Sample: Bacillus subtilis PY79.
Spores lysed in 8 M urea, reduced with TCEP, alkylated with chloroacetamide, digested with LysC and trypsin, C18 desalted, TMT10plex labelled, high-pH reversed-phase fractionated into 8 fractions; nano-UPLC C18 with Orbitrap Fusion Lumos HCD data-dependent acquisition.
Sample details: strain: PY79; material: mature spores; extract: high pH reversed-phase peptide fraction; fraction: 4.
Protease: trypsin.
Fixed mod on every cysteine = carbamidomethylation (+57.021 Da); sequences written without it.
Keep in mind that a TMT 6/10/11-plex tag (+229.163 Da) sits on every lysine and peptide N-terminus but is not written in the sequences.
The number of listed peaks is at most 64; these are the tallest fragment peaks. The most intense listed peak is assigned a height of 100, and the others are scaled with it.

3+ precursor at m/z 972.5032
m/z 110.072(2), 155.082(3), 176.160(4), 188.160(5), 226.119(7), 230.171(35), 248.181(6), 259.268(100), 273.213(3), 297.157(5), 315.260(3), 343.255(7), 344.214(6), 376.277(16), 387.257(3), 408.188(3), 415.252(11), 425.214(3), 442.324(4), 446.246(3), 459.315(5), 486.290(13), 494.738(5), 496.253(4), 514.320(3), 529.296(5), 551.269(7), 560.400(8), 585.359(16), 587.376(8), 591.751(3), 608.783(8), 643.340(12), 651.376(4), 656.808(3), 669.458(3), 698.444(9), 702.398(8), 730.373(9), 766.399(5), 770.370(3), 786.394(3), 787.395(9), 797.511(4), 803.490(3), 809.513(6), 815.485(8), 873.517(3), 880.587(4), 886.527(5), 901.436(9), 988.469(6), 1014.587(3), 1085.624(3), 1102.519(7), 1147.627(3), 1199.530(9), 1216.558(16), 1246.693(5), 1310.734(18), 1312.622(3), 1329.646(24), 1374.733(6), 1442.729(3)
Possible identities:
1. ANNNSGNSNNLLVPGAAQAIDQM(ox)K	0.98
Calculated monoisotopic mass: 2914.4973 Da
Precursor mass error: -3.3 ppm
Share of listed intensity explained: 52%
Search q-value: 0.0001
Protein: Small, acid-soluble spore protein A (sspA, P04831)
Protein positions: 2-25
Protein's organism: Bacillus subtilis
Order taken from the database: A1-N2, P14-I20, Q22-M23
Annotated peaks: 226.12 (PGA internal), 230.17 (whole tag), 273.21 (a1), 297.16 (PGAA internal), 376.28 (y1), 387.26 (a2), 415.25 (b2), 425.21 (PGAAQ internal), 459.32 (y2-CH4SO), 496.25 (PGAAQA internal), 529.30 (b3), 587.38 (y3-CH4SO), 643.34 (b4), 651.38 (y3), 702.40 (y4-CH4SO), 730.37 (b5), 766.40 (y4), 770.37 (b6-NH3), 787.40 (b6), 815.49 (y5-CH4SO), 886.53 (y6-CH4SO), 901.44 (b7), 988.47 (b8), 1014.59 (y7-CH4SO), 1085.62 (y8-CH4SO), 1102.52 (b9), 1199.53 (b10-NH3), 1216.56 (b10), 1310.73 (y11-CH4SO), 1312.62 (b11-NH3), 1329.65 (b11), 1374.73 (y11), 1442.73 (b12)